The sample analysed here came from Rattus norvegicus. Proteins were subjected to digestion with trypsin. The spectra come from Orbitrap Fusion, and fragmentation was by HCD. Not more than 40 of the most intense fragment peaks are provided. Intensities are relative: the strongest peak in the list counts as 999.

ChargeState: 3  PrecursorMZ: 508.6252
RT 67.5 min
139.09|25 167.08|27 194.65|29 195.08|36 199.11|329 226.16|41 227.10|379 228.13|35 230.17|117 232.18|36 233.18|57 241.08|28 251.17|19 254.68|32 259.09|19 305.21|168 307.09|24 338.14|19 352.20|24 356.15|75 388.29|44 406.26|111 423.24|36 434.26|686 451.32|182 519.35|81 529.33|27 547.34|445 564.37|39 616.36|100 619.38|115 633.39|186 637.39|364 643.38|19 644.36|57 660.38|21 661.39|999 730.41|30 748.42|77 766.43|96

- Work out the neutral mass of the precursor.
  It is 1522.854 Da, since (m/z − 1.00728) × 3 gives that value.

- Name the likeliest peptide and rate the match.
  1. (+304.21)-ELNPEEGK(+304.21) (99%)

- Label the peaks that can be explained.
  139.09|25 [unknown] 167.08|27 [unknown] 194.65|29 [unknown] 195.08|36 [unknown] 199.11|329 [int(PE-CO)] 226.16|41 [y1^2] 227.10|379 [int(PE)] 228.13|35 [int(LN)] 230.17|117 [unknown] 232.18|36 [unknown] 233.18|57 [unknown] 241.08|28 [int(EE-H2O)] 251.17|19 [unknown] 254.68|32 [y2^2] 259.09|19 [int(EE)] 305.21|168 [intact tag] 307.09|24 [unknown] 338.14|19 [int(PEE-H2O)] 352.20|24 [unknown] 356.15|75 [int(PEE)] 388.29|44 [unknown] 406.26|111 [a1] 423.24|36 [y5-H2O^2] 434.26|686 [b1] 451.32|182 [y1] 519.35|81 [a2] 529.33|27 [b2-H2O] 547.34|445 [b2] 564.37|39 [unknown] 616.36|100 [unknown] 619.38|115 [y3-H2O] 633.39|186 [a3] 637.39|364 [y3] 643.38|19 [b3-H2O] 644.36|57 [b3-NH3] 660.38|21 [unknown] 661.39|999 [b3] 730.41|30 [unknown] 748.42|77 [y4-H2O] 766.43|96 [y4]